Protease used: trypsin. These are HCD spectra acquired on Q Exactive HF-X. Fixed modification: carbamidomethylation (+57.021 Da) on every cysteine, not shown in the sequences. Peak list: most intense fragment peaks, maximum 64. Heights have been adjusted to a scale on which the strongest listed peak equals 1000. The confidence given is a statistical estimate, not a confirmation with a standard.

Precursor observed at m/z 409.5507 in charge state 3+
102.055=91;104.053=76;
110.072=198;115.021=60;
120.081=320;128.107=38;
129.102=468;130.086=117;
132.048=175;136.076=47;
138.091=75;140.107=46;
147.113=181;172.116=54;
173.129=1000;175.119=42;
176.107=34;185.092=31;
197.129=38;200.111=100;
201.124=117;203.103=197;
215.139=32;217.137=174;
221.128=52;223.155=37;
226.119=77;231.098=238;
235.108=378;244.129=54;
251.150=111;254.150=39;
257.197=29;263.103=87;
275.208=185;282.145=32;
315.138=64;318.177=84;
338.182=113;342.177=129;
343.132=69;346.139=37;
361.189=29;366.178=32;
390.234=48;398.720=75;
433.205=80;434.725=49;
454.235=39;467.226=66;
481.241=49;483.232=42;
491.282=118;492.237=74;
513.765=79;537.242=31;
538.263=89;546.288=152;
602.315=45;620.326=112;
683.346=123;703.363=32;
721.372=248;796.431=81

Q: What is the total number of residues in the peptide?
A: It contains 11 residues.

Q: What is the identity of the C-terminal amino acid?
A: K, lysine.

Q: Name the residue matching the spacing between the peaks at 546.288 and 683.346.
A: The residue matching the gap of 137.058 is histidine (H), residue mass 137.059.

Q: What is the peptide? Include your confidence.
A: SLTELHLDGNK
Estimated confidence: 99%

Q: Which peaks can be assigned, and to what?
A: Imm-E = 102.055 | Imm-H = 110.072 | y1-H2O = 129.102 | y1-NH3 = 130.086 | y1 = 147.113 | a2 = 173.129 | b2 = 201.124 | y2-NH3 = 244.129 | y3 = 318.177 | y6^2 = 342.177 | internal-HLD = 366.178 | y7^2 = 398.720 | y4 = 433.205 | y8-H2O^2 = 454.235 | internal-TELH = 481.241 | y9^2 = 513.765 | y5 = 546.288 | y6 = 683.346 | y7 = 796.431

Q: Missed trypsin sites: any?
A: It has none.

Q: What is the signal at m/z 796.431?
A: Identity of m/z 796.431: y7 - the last 7 residues (LHLDGNK), charge 1+.

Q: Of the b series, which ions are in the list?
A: b2.

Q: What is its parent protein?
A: Decorin (dcn.L, Q66J59), residues 227 to 237; number of other genes with the same peptide: 1.